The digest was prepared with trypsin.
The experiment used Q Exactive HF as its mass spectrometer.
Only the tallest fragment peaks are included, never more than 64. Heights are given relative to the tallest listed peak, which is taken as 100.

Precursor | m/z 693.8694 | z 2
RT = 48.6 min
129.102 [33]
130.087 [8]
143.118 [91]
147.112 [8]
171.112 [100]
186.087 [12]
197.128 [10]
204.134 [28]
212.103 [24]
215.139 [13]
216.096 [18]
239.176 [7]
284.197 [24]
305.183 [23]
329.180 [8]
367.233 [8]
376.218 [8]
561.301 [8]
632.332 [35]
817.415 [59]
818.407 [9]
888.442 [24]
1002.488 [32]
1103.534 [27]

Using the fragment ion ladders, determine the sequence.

The 2+ precursor ion, m/z 693.8694, has neutral mass 1385.724 Da.

With water plus a proton (19.018) as the starting point, the y ladder from the C-terminus reads:
y1 147.112: +128.094 = K
y2 204.134: +57.022 = G
y3 305.183: +101.049 = T
y4 376.218: +71.035 = A
y6 561.301: +185.083 = possibly A + N, or G + Q (order not shown)
y7 632.332: +71.031 = A
y9 817.415: +185.083 = possibly A + N, or G + Q (order not shown)
y10 888.442: +71.027 = A
y11 1002.488: +114.046 = N
y12 1103.534: +101.046 = T
MH+ - last y ion: 283.20 = a gap of unknown composition

b fragments, read from the N-terminus, starting with one proton (1.007):
b2 171.112: +170.105 = possibly A + V, or G + L/I (order not shown)
b3 284.197: +113.085 = L/I

Sequence with mass gaps: <170.105>LTNA<185.083>A<185.083>ATGK. Each L may be isoleucine.

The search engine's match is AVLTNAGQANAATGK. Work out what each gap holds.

170.105 Da is AV, whose residues add up to 170.106.
185.083 Da is GQ, whose residues add up to 185.080.
185.083 Da is NA, whose residues add up to 185.080.
Calculated mass 1385.726 Da; observed 1385.724 Da.

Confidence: very strong
Assigned peaks: 129.102 = y1-H2O, 130.087 = y1-NH3, 143.118 = a2, 147.112 = y1, 171.112 = b2, 186.087 = int. NA, 197.128 = int. LT-H2O, 204.134 = y2, 215.139 = int. LT, 216.096 = int. TN, 284.197 = b3, 305.183 = y3, 329.180 = int. LTN, 367.233 = b4-H2O, 376.218 = y4, 561.301 = y6, 632.332 = y7, 817.415 = y9, 888.442 = y10, 1002.488 = y11, 1103.534 = y12